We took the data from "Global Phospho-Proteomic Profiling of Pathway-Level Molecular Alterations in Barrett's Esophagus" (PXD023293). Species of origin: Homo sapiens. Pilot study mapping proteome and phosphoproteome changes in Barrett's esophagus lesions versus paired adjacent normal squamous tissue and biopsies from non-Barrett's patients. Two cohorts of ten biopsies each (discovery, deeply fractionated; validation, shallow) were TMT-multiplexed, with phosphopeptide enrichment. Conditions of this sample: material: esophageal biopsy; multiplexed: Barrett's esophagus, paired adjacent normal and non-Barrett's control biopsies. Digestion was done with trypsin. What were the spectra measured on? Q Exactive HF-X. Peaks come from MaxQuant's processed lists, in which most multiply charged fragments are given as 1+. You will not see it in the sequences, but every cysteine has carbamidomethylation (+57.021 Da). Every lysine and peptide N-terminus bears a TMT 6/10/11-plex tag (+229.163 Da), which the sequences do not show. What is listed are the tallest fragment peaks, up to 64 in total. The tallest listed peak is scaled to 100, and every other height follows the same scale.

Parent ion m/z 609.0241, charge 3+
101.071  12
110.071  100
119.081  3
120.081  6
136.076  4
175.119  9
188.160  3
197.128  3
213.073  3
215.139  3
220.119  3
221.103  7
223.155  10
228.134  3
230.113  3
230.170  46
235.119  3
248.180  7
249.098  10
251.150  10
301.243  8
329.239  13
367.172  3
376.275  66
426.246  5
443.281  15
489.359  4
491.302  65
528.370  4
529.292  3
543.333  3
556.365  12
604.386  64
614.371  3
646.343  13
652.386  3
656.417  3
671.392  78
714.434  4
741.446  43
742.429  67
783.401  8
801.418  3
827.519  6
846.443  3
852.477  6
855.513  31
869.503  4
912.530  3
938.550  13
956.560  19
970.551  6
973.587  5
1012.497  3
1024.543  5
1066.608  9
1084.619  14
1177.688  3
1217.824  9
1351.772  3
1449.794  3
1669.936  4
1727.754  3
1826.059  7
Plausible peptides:
- VNLDALTQHLDK: 0.99
PTMs: only the fixed ones
Chemical formula: C75[13C]8H139N19[15N]2O24
Theoretical neutral mass: 1824.0511 Da
Backbone bonds with an ion: 11 of 11
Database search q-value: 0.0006
Protein: sn-1-specific diacylglycerol lipase ABHD11 (ABHD11, Q8NFV4)
Species: Homo sapiens
Neutral mass: 1824.050 Da
Stretches of unproven order: none
Fragment assignments:
* 101.071 = imm Q
* 110.071 = imm H
* 197.128 = LT-H2O internal
* 215.139 = LT internal
* 223.155 = HL-CO internal
* 228.134 = NL internal
* 230.113 = TQ internal
* 230.170 = intact tag
* 251.150 = HL internal
* 301.243 = a1
* 329.239 = b1
* 367.172 = TQH internal
* 376.275 = y1
* 426.246 = y5-H2O++
* 443.281 = b2
* 491.302 = y2
* 528.370 = a3
* 556.365 = b3
* 604.386 = y3
* 671.392 = b4
* 714.434 = a5
* 741.446 = y4
* 742.429 = b5
* 827.519 = a6
* 852.477 = y5-NH3
* 855.513 = b6
* 869.503 = y5
* 938.550 = b7-H2O
* 956.560 = b7
* 970.551 = y6
* 1066.608 = b8-H2O
* 1084.619 = b8
* 1449.794 = b11